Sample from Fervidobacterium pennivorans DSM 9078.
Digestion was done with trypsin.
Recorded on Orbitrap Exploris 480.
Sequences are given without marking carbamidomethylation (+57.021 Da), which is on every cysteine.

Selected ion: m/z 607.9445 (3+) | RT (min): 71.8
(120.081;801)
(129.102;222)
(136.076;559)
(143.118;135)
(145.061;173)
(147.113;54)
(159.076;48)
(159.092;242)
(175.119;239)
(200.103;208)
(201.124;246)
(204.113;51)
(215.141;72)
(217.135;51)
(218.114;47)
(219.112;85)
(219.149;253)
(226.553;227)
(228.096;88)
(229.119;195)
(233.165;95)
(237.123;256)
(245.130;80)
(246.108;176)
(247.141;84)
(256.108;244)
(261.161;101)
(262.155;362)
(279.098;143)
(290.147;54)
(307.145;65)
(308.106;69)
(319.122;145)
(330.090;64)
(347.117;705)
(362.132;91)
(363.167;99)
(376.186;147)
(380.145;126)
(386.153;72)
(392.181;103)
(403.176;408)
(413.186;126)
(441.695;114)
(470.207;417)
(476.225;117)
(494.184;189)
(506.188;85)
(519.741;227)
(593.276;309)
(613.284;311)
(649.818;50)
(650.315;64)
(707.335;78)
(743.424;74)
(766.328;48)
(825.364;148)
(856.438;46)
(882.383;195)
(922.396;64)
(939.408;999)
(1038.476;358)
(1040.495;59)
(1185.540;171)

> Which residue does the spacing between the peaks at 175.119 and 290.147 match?
With a residue mass of 115.027, aspartate (D) matches the gap of 115.028.

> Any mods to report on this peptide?
None to report.

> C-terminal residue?
Arginine, symbol R.

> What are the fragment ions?
F immonium 120.081, Y immonium 136.076, b2 145.061, internal GT 159.076, W immonium 159.092, y1 175.119, internal DI-28 201.124, a3 218.114, b3-18 228.096, internal DI 229.119, internal IF-28 233.165, b3 246.108, internal IF 261.161, internal YD 279.098, y2 290.147, y4(2+) 307.145, internal TYD-18 362.132, internal DIF 376.186, internal TYD 380.145, internal YDI 392.181, y6(2+) 413.186, y7(2+) 441.695, y8(2+) 470.207, y3 476.225, b5-18 506.188, y9(2+) 519.741, y10(2+) 593.276, y4 613.284, y11(2+) 649.818, y11(2+)+i 650.315, y12(2+) 707.335, y6 825.364, y7 882.383, y8 939.408, y9 1038.476, y10 1185.540

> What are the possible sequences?
- SGTYDIFVGGPDHWDR (prob. 99%)